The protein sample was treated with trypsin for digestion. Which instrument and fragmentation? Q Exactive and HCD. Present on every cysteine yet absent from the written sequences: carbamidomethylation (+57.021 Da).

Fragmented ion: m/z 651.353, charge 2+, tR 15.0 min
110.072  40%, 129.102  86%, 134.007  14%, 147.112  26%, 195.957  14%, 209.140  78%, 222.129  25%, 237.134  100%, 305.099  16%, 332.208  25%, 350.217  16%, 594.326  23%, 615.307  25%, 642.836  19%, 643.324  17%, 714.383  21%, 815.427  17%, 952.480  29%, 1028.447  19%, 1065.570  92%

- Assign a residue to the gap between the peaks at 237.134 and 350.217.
  It works out to 113.083, which fits leucine or isoleucine (L/I) (residue mass 113.084).

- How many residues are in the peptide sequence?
  12 residues.

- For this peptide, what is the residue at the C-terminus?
  Lysine, i.e. K.

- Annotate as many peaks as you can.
    147.11 y1
  615.31 y6
  714.38 y7
  815.43 y8
  952.48 y9
  1065.57 y10
  237.13 b2
  350.22 b3
  129.10 y1-H2O
  332.21 b3-H2O
  209.14 a2
  642.84 precursor-NH3²⁺
  110.07 Imm-H

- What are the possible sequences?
  HVIHTVGPQGEK
Est. probability: 99%

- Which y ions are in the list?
  y1, y6, y7, y8, y9 and y10.

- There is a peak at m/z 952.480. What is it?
  m/z 952.480 is labelled y9, which refers to the last 9 residues (HTVGPQGEK), charge 1+.

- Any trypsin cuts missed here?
  No site was missed.